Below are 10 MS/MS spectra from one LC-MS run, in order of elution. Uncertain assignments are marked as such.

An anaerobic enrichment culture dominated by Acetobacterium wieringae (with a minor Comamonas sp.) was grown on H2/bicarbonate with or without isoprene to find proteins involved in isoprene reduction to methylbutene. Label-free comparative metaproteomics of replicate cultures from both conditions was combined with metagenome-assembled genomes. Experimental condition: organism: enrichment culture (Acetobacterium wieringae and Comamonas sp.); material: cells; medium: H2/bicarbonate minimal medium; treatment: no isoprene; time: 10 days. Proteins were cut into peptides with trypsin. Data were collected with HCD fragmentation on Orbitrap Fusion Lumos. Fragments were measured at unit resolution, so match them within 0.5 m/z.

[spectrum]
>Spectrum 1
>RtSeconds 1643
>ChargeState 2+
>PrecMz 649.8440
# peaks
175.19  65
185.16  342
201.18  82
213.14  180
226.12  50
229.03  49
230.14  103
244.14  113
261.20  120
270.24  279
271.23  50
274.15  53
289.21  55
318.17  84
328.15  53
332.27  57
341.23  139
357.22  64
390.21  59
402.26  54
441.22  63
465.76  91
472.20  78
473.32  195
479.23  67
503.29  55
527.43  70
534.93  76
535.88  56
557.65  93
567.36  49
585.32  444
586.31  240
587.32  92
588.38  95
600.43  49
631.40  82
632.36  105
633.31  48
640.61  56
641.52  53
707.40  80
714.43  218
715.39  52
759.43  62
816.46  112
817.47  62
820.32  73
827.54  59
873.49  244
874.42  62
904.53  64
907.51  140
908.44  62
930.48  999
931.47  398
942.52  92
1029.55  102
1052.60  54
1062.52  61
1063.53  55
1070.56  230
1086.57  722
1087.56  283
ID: VIGVGGGGNN[+0.9840]AINR
Estimated confidence: low, 60%
Alternative assignments: VIGVGGGGN[+0.9840]NAINR - low, 40%
The site of the modification is ambiguous.
Neutral mass: 1297.673 Da
Assigned peaks (best match): y1+ at 175.19 | y2+ at 289.21 | y3+ at 402.26 | y4+ at 473.32 | y5+ at 588.38 | y7+ at 759.43 | y8+ at 816.46 | y9+ at 873.49 | y10+ at 930.48 | y10++ at 465.76 | y11+ at 1029.55 | y12+ at 1086.57 | y13++ at 600.43 | b2+ at 213.14 | b3+ at 270.24 | a2+ at 185.16 | a4+ at 341.23 | y8+ iso1 at 817.47 | y9+ iso1 at 874.42 | y10+ iso1 at 931.47 | y12+ iso1 at 1087.56

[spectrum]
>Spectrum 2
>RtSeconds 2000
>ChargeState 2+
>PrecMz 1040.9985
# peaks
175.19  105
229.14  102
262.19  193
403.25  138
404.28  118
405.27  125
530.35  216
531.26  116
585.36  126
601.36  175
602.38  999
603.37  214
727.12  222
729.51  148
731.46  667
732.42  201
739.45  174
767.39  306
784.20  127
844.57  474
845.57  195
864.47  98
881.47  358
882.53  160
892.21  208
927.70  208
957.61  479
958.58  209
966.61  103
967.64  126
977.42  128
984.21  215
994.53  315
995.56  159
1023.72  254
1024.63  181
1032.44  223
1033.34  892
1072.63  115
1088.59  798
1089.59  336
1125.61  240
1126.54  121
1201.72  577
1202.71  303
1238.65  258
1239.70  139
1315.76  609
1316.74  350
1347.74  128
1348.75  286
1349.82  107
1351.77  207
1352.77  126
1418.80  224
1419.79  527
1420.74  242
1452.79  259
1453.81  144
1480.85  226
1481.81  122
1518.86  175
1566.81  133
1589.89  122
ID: FGTGEAVAFEN[+0.9840]IDKAPEER
Estimated confidence: fairly high, 95%
Cleavages seen: 13 of 18
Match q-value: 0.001
Neutral mass: 2079.982 Da
Residues whose order the peaks leave open: G2-E5, P16-E18
Assigned peaks: y1+ at 175.19 | y4+ at 530.35 | y5+ at 601.36 | y6+ at 729.51 | y7+ at 844.57 | y8+ at 957.61 | y9+ at 1072.63 | y10+ at 1201.72 | y11+ at 1348.75 | y12+ at 1419.79 | y13+ at 1518.86 | y14+ at 1589.89 | y18++ at 967.64 | b14+ at 1480.85 | a14+ at 1452.79 | precursor-H2O++ at 1032.44 | y7+ iso1 at 845.57 | y8+ iso1 at 958.58 | y10+ iso1 at 1202.71 | y11+ iso1 at 1349.82 | y12+ iso1 at 1420.74 | b14+ iso1 at 1481.81

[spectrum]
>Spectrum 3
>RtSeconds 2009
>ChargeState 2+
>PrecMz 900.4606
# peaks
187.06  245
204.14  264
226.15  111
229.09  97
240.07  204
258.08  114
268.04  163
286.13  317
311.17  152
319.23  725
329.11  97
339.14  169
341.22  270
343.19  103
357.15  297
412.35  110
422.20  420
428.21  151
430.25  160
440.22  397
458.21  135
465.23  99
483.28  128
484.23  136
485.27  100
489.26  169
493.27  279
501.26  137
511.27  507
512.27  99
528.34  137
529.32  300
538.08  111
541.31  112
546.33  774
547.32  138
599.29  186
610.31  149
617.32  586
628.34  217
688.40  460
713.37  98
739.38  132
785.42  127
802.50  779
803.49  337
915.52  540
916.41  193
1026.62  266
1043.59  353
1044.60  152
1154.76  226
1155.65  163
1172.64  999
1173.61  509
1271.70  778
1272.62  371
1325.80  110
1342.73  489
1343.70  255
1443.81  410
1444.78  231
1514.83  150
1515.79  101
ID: EGVATAVEQINAAGGIN[+0.9840]GK
Estimated confidence: high, 99%
Cleavages seen: 15 of 18
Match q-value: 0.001
Neutral mass: 1798.907 Da
Residues whose order the peaks leave open: E1-G2, G15-I16, G18-K19
Assigned peaks: y2+ at 204.14 | y3+ at 319.23 | y5+ at 489.26 | y6+ at 546.33 | y7+ at 617.32 | y8+ at 688.40 | y9+ at 802.50 | y10+ at 915.52 | y11+ at 1043.59 | y12+ at 1172.64 | y13+ at 1271.70 | y14+ at 1342.73 | y15+ at 1443.81 | y16+ at 1514.83 | b2+ at 187.06 | b3+ at 286.13 | b4+ at 357.15 | b5+ at 458.21 | b6+ at 529.32 | b7+ at 628.34 | y6-H2O+ at 528.34 | y7-H2O+ at 599.29 | y9-NH3+ at 785.42 | y11-NH3+ at 1026.62 | y14-NH3+ at 1325.80 | b4-H2O+ at 339.14 | b5-H2O+ at 440.22 | b6-H2O+ at 511.27 | b7-H2O+ at 610.31 | b8-H2O+ at 739.38 | a3+ at 258.08 | a5+ at 430.25 | a6+ at 501.26 | b6-H2O+ iso1 at 512.27 | y6+ iso1 at 547.32 | y9+ iso1 at 803.49 | y10+ iso1 at 916.41 | y11+ iso1 at 1044.60 | y12+ iso1 at 1173.61 | y13+ iso1 at 1272.62 | y14+ iso1 at 1343.70 | y15+ iso1 at 1444.78 | y16+ iso1 at 1515.79

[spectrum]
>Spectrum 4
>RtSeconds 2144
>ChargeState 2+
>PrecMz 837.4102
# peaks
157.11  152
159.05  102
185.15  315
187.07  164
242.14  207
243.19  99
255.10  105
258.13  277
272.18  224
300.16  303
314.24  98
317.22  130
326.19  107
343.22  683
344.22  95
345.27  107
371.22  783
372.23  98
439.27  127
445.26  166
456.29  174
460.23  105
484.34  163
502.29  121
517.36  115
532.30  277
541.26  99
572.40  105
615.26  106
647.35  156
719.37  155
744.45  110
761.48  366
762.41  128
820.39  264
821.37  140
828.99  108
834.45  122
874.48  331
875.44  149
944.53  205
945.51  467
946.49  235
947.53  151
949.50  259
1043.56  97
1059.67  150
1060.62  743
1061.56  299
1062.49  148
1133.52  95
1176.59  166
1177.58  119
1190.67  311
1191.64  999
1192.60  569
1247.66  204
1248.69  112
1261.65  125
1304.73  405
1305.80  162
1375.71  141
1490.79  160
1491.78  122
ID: VLEAAGWIDSDGDGIR
Estimated confidence: fairly high, 90%
Cleavages seen: 8 of 15
Neutral mass: 1672.806 Da
Residues whose order the peaks leave open: V1-A4, W7-I8, S10-D11, G14-R16
Assigned peaks: y3+ at 345.27 | y4+ at 460.23 | y5+ at 517.36 | y7+ at 719.37 | y8+ at 834.45 | y10+ at 1133.52 | y11+ at 1190.67 | y12+ at 1261.65 | b5+ at 484.34 | b6+ at 541.26 | y1-H2O+ at 157.11 | y6-NH3+ at 615.26 | a2+ at 185.15 | a3+ at 314.24 | a5+ at 456.29 | Imm-W at 159.05

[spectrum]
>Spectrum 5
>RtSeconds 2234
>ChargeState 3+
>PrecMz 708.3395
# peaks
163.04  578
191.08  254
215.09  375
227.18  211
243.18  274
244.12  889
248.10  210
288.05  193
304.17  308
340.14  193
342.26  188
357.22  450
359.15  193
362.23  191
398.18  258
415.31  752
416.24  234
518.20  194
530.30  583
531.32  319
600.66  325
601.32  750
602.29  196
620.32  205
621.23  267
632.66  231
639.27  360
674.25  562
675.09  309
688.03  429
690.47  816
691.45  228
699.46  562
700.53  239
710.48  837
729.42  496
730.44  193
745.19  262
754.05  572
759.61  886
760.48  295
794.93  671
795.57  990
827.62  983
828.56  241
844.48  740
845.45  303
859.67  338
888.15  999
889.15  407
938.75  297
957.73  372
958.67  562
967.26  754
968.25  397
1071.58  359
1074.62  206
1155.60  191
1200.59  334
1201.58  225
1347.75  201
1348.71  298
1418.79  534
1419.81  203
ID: [+43.0058]-FGTGEAVAFENIDKAPEER
Estimated confidence: medium, 75%
Neutral mass: 2121.997 Da
Assigned peaks: y2+ at 304.17 | y4+ at 530.30 | y5+ at 601.32 | y6+ at 729.42 | y7+ at 844.48 | y8+ at 957.73 | y9+ at 1071.58 | y10+ at 1200.59 | y10++ at 600.66 | y11+ at 1347.75 | y11++ at 674.25 | y12+ at 1418.79 | y13++ at 759.61 | y14++ at 794.93 | y15++ at 859.67 | y16++ at 888.15 | y17++ at 938.75 | y18++ at 967.26 | b1+ at 191.08 | b2+ at 248.10 | a1+ at 163.04 | y5+ iso1 at 602.29 | y6+ iso1 at 730.44 | y7+ iso1 at 845.45 | y10+ iso1 at 1201.58 | y12+ iso1 at 1419.81

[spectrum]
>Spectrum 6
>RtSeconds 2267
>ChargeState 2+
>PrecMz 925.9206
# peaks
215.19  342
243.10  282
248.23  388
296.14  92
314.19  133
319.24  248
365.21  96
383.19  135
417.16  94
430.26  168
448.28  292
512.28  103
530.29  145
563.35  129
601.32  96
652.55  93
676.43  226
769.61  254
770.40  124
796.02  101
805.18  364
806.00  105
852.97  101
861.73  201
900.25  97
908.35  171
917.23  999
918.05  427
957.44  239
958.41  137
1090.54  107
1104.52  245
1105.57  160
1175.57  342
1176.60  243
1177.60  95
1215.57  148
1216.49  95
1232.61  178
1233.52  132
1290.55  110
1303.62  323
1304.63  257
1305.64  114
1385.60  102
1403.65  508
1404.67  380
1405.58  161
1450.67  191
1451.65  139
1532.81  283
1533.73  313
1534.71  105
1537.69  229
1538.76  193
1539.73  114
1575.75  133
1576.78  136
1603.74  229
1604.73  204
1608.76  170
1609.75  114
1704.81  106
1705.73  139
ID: ELASFAQFGSDLDEATK, carrying a sodium ion in place of a proton (+21.982 Da) at an undetermined site
Estimated confidence: fairly high, 90%
Neutral mass: 1849.827 Da
Assigned peaks: y2+ at 248.23 | y3+ at 319.24 | y4+ at 448.28 | y5+ at 563.35 | y6+ at 676.43 | y9+ at 957.44 | y10+ at 1104.52 | y11+ at 1232.61 | y12+ at 1303.62 | y12++ at 652.55 | y13+ at 1450.67 | y14+ at 1537.69 | y14++ at 769.61 | y15+ at 1608.76 | y15++ at 805.18 | y16++ at 861.73 | b2+ at 243.10 | b3+ at 314.19 | b11+ at 1175.57 | b13+ at 1403.65 | b14+ at 1532.81 | b15+ at 1603.74 | b16+ at 1704.81 | y4-H2O+ at 430.26 | y11-NH3+ at 1215.57 | y15-H2O++ at 796.02 | b3-H2O+ at 296.14 | b4-H2O+ at 383.19 | b5-H2O+ at 530.29 | b6-H2O+ at 601.32 | b13-H2O+ at 1385.60 | a2+ at 215.19 | a15+ at 1575.75 | precursor-H2O++ at 917.23 | y9+ iso1 at 958.41 | y10+ iso1 at 1105.57 | b11+ iso1 at 1176.60 | y11-NH3+ iso1 at 1216.49 | y11+ iso1 at 1233.52 | y12+ iso1 at 1304.63 | b13+ iso1 at 1404.67 | y13+ iso1 at 1451.65 | b14+ iso1 at 1533.73 | y14+ iso1 at 1538.76 | b15+ iso1 at 1604.73 | y15+ iso1 at 1609.75 | b16+ iso1 at 1705.73

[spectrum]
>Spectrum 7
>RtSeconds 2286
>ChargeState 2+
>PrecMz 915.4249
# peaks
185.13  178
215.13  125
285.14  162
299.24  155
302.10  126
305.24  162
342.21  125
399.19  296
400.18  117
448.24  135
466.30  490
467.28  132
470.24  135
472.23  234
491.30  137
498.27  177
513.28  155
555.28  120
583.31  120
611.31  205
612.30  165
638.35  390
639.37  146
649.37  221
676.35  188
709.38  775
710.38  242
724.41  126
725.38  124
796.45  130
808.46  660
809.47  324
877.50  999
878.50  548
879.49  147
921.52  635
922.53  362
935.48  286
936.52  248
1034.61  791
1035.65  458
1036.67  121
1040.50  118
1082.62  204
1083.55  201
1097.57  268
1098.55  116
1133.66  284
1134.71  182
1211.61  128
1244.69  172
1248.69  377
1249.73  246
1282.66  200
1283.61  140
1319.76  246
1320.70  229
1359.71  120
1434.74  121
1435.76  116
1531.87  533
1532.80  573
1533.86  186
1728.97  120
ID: ELASFAQ[+0.9840]FGSDLDEATK
Estimated confidence: medium, 80%
Neutral mass: 1828.835 Da
Assigned peaks: y4+ at 448.24 | y6+ at 676.35 | y9+ at 935.48 | y10+ at 1082.62 | y11+ at 1211.61 | y12+ at 1282.66 | y3-NH3+ at 302.10 | b8-H2O+ at 877.50 | a2+ at 215.13 | y12+ iso1 at 1283.61

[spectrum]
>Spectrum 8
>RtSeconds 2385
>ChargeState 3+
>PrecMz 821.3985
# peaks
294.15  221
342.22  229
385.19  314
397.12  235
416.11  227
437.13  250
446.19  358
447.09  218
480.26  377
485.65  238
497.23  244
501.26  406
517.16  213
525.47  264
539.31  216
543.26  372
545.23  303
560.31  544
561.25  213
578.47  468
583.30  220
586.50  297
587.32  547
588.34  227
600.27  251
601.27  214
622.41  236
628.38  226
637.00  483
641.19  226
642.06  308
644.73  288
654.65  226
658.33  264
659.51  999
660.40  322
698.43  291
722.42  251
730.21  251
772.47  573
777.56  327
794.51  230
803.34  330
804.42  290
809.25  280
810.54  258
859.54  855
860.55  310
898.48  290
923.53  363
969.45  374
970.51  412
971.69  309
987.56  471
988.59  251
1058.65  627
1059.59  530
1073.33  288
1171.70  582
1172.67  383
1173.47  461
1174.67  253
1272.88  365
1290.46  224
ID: ANDDAGDGTTTATVLAQ[+0.9840]SIVNEGLK
Estimated confidence: very low, 25%
Alternative assignments: AN[+0.9840]DDAGDGTTTATVLAQSIVNEGLK - very low, 20%; ANDDAGDGTTTATVLAQSIVN[+0.9840]EGLK - very low, 10%; ANDDAGDGTTTATVLAQSIVNEGLK at M+1 - very low, 5%
Neutral mass: 2461.174 Da
Assigned peaks (best match): y4+ at 446.19 | y5+ at 560.31 | y6+ at 659.51 | y7+ at 772.47 | y8+ at 859.54 | y10+ at 1059.59 | y11+ at 1172.67 | y14++ at 722.42 | b4+ at 416.11 | b14+ at 1290.46 | b7-H2O+ at 641.19 | b13-H2O++ or y11++ at 587.32 | y5+ iso1 at 561.25 | y6+ iso1 at 660.40 | y8+ iso1 at 860.55

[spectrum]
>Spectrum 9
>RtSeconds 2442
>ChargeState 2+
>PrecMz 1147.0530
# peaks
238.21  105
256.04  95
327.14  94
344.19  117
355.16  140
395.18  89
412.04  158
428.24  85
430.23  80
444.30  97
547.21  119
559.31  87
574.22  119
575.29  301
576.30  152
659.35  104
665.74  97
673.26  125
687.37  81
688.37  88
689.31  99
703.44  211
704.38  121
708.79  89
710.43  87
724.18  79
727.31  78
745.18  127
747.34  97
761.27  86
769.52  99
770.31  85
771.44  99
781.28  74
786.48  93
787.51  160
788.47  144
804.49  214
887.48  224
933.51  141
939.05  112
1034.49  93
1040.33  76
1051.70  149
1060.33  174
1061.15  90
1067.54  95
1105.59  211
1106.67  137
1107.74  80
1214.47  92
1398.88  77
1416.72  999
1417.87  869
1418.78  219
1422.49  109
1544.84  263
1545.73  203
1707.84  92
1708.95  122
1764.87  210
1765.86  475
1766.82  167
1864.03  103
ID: [+43.0058]-MPSAVGYQPTLATEMGALQER
Estimated confidence: fairly high, 85%
Cleavages seen: 10 of 20
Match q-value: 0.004
Neutral mass: 2292.091 Da
Residues whose order the peaks leave open: P2-A4, P9-L11, M15-R21
Assigned peaks: y7+ at 804.49 | y8+ at 933.51 | y9+ at 1034.49 | y10+ at 1105.59 | y13+ at 1416.72 | y14+ at 1544.84 | y15+ at 1707.84 | y16+ at 1764.87 | y17+ at 1864.03 | y20++ at 1060.33 | b4+ at 430.23 | y7-H2O+ at 786.48 | y7-NH3+ at 787.51 | y13-H2O+ at 1398.88 | y10+ iso1 at 1106.67 | y13+ iso1 at 1417.87 | y14+ iso1 at 1545.73 | y15+ iso1 at 1708.95

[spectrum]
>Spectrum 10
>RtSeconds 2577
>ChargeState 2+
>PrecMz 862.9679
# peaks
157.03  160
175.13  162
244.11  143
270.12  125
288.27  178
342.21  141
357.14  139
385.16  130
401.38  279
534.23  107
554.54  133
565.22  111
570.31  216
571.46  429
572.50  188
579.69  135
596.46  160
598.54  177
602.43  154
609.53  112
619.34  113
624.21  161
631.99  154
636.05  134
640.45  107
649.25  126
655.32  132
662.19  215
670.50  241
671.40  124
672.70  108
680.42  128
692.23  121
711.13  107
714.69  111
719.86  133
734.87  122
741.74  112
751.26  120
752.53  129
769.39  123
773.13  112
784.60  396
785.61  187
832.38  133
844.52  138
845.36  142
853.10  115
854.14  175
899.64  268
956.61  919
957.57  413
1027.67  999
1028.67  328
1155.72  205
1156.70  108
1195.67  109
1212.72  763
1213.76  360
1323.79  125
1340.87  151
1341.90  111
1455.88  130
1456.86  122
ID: [+43.0058]-LLDQGQAGDNVGLLLR
Estimated confidence: medium, 80%
Neutral mass: 1723.921 Da
Assigned peaks: y1+ at 175.13 | y2+ at 288.27 | y3+ at 401.38 | y5+ at 571.46 | y6+ at 670.50 | y7+ at 784.60 | y8+ at 899.64 | y9+ at 956.61 | y10+ at 1027.67 | y11+ at 1155.72 | y12+ at 1212.72 | y13+ at 1340.87 | y14+ at 1455.88 | b3+ at 385.16 | b5+ at 570.31 | b7+ at 769.39 | y12-NH3+ at 1195.67 | y13-NH3+ at 1323.79 | b6-H2O+ at 680.42 | precursor-H2O++ at 854.14 | y5+ iso1 at 572.50 | y6+ iso1 at 671.40 | y7+ iso1 at 785.61 | y9+ iso1 at 957.57 | y10+ iso1 at 1028.67 | y11+ iso1 at 1156.70 | y12+ iso1 at 1213.76 | y13+ iso1 at 1341.90 | y14+ iso1 at 1456.86